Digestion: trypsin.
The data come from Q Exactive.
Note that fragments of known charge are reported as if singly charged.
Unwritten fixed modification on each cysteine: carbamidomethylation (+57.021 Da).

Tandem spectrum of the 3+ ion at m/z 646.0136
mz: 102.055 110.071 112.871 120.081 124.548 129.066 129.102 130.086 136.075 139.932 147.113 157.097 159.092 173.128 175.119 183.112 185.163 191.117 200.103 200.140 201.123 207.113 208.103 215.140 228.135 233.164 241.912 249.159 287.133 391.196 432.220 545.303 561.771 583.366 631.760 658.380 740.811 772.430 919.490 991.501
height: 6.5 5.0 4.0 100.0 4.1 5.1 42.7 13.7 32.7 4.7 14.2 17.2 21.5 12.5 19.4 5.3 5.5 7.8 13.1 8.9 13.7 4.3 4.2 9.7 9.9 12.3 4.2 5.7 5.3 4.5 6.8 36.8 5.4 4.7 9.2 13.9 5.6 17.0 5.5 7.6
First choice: GVAQSILYNAFNIIQER - very strong, 99%
Mods: none | Calculated monoisotopic mass: 1935.0214 Da | Mass error: -1.3 ppm | Backbone bonds with an ion: 8 of 16 | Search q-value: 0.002 | Stretches of unproven order: G1-V2, Q4-A10, Q15-E16
Ion assignments: 120.081 F immonium, 129.102 a2+, 545.303 y4+, 136.075 Y immonium, 175.119 y1+, 157.097 b2+, 772.430 y6+, 658.380 y5+, 201.123 int. SI, 200.103 int. AQ, 173.128 int. SI-CO, 228.135 b3+, 200.140 a3+, 432.220 y3+, 102.055 E immonium, 919.490 y7+, 287.133 y2-NH3+, 183.112 int. SI-H2O, 391.196 int. LYN, 208.103 y3-NH3++